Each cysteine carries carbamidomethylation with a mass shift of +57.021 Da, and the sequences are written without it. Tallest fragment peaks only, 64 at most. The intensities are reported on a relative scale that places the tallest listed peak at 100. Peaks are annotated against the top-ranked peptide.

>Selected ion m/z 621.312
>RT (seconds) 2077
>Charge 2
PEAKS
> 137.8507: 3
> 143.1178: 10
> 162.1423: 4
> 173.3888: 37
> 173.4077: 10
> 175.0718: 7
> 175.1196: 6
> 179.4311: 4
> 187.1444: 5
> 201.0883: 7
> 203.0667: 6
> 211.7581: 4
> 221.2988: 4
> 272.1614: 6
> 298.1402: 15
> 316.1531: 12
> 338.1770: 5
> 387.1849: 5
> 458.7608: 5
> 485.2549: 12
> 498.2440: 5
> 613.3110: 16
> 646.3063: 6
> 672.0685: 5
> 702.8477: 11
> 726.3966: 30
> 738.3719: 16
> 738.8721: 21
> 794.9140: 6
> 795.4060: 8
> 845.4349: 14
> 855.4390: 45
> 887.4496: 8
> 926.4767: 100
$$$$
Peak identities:
175.1196 y1
485.2549 y3
613.3110 y4
726.3966 y5
855.4390 y6
926.4767 y7
203.0667 b2
316.1531 b3
387.1849 b4
298.1402 b3-H2O
175.0718 a2
201.0883 internal-AE
272.1614 internal-SIA
Plausible peptides:
1. DSIAELQFYR: 99%
Calculated monoisotopic mass: 1240.6088 Da; Explained intensity: 58%; Protein match: Oligoribonuclease (orn, A0A0D8FRZ3); Species: Ferrimicrobium acidiphilum; Measured neutral mass: 1240.609 Da

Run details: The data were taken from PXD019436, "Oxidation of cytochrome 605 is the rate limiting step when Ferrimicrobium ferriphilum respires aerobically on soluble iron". organism=Ferrimicrobium acidiphilum DSM 19497. Sample conditions: run type: fraction series; strain: DSM 19497; material: cells; fraction: basic reverse phase fraction 09. Digestion of the proteins employed trypsin. Spectra from Orbitrap Fusion, fragmentation method HCD.